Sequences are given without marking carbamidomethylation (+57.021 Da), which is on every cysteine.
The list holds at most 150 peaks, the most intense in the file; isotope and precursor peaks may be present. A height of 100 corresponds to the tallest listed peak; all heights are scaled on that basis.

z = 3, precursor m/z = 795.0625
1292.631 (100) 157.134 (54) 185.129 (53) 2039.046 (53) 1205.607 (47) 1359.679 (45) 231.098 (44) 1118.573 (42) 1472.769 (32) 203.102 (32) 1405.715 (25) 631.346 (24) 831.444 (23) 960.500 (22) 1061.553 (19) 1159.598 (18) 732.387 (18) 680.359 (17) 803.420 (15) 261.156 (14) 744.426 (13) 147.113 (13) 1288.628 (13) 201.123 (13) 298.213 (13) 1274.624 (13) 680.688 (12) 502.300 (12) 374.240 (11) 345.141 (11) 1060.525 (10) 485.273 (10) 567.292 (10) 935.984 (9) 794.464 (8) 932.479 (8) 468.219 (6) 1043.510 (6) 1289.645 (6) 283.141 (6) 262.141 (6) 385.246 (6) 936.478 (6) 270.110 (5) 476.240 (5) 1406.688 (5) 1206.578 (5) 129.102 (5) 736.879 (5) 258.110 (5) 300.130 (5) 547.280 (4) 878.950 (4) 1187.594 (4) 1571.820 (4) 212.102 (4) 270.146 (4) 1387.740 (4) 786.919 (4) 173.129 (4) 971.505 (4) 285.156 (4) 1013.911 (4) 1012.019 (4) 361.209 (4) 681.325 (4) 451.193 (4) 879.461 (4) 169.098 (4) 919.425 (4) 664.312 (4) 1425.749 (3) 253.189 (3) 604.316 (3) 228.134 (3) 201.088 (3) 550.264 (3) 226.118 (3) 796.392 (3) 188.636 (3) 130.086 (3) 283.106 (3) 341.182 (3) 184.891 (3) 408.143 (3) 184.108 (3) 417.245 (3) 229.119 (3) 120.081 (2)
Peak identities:
  147.113 y1 +K
  262.141 y2 +D
  361.209 y3 +V
  476.240 y4 +D
  547.280 y5 +A
  732.387 y7 +GK
  803.420 y8 +A
  932.479 y9 +E
  1060.525 y10 +Q
  1159.598 y11 +V
  1288.628 y12 +E
  1359.679 y13 +A
  1472.769 y14 +I
  736.879 y14(2+)
  1571.820 y15 +V
  878.950 y17(2+) +GQ
  935.984 y18(2+) +N
  971.505 y19(2+) +A
  2039.046 y20 +P
  231.098 b2 +TE
  345.141 b3 +N
  129.102 y1-H2O
  130.086 y1-NH3
  1043.510 y10-NH3
  1206.578 b12-H2O
  203.102 a2
  258.110 internal EAG
  283.141 internal NPA
  285.156 internal GQV
  300.130 internal NGQ
  468.219 internal PANGQ
  567.292 internal PANGQV
  936.478 y18(2+) 13C
Putative peptide: TENPANGQVIAEVQEAGKADVDK (firm)
Elemental formula: C99H163N29O39; Matched intensity: 38%; Bond coverage: 19 of 22; Protein: aldehyde dehydrogenase (NAD(+)) (LOC113503573, A0A7E5WMP6)

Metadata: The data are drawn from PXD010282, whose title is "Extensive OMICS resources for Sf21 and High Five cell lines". The study's record names Spodoptera frugiperda and Trichoplusia ni. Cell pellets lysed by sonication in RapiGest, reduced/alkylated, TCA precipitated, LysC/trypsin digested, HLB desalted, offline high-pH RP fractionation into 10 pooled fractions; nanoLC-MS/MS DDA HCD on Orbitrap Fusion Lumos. Recorded for this sample: strain: High Five; material: cells; extract: tryptic peptides, high pH reversed-phase prefractionated; method: MaxQuant Andromeda peak list, HCD FTMS. Proteins were cut into peptides with trypsin. Peaks come from MaxQuant's processed lists, in which most multiply charged fragments are given as 1+.